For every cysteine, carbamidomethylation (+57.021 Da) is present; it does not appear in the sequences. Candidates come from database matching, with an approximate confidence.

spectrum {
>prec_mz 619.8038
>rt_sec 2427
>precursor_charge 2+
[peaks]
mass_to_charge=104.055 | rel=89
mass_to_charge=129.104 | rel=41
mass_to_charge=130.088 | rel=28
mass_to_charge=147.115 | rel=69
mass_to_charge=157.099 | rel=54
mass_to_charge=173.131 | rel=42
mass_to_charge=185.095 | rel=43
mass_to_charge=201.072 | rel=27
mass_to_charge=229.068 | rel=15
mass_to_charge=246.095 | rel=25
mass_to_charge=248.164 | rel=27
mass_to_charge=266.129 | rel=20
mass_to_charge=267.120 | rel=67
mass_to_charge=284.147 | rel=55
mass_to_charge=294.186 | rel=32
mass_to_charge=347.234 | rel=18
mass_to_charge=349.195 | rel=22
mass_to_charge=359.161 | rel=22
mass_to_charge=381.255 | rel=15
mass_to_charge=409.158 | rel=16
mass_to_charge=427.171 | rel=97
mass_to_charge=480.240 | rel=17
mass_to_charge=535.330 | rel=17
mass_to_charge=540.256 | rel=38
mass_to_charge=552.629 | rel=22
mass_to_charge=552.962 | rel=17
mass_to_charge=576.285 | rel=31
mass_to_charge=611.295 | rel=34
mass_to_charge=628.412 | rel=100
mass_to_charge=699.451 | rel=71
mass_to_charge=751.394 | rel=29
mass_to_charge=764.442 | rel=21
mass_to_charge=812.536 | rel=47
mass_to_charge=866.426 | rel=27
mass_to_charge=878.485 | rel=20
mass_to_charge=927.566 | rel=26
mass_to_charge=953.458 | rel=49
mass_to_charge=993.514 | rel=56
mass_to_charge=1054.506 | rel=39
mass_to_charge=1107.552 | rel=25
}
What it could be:
1) SPTSDGTLMAMK: confident, 99%
Calculated monoisotopic mass: 1237.5683 Da
Explained intensity: 36%
Bonds covered: 8 of 11
Precursor neutral mass: 1237.593 Da
Residues whose order the peaks leave open: G6-L8, A10-M11
Peak identities:
immonium M	104.055
y1-H2O	129.104
y1-NH3	130.088
y1	147.115
a2	157.099
b2	185.095
y3	349.195
y4	480.240
y11^2	576.285
y7	751.394
y8	866.426
y9	953.458
y10	1054.506

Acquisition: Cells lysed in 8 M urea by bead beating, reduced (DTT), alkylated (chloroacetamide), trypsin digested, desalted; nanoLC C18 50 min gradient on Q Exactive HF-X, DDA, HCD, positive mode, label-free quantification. Digestion of the proteins employed trypsin. Acquired on Q Exactive HF-X with HCD.